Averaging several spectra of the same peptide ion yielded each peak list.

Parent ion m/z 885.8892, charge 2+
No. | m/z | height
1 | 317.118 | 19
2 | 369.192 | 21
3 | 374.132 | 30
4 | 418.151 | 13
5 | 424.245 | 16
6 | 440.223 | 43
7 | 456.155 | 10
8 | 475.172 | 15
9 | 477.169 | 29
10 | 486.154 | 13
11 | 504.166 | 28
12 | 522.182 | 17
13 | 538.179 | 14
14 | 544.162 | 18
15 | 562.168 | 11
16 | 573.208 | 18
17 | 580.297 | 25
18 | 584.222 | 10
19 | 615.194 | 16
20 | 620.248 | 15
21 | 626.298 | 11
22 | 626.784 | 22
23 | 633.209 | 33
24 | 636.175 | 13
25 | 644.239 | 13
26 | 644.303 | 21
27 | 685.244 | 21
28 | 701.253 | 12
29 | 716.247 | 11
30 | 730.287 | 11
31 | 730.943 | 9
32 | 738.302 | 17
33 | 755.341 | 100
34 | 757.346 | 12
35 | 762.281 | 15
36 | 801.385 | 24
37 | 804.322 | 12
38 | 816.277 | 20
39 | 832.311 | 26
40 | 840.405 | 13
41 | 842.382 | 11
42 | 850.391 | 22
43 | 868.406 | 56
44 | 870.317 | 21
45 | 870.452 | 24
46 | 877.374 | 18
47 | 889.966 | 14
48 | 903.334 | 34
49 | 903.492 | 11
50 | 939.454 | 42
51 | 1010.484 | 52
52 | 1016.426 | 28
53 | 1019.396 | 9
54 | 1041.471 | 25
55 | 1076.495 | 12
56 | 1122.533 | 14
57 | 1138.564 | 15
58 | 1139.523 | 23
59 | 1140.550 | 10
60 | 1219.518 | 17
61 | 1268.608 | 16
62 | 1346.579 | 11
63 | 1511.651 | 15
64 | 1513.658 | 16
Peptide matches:
#1 MQDEEGAAAIEADAGHR [99%]
Mods: none; Chemical formula: C70H111N23O29S; Theoretical neutral mass: 1769.7639 Da; Intensity explained: 45%; Backbone bonds with an ion: 10 of 16; Residues the ladder does not order: M1-Q2, D3-E4, G6-A7, A12-D13, G15-R17
Interpreted peaks:
- 369.192: y3+
- 440.223: y4+
- 486.154: b4-H2O+
- 504.166: b4+
- 615.194: b5-H2O+
- 626.298: y6+
- 633.209: b5+
- 738.302: y7-NH3+
- 755.341: y7+
- 832.311: b8+
- 850.391: y8-H2O+
- 868.406: y8+
- 877.374: precursor-NH3++
- 903.334: b9+
- 939.454: y9+
- 1010.484: y10+
- 1016.426: b10+
- 1138.564: y12+
- 1511.651: y15+

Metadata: This one is from Zea mays. Peptide fragmentation: CID.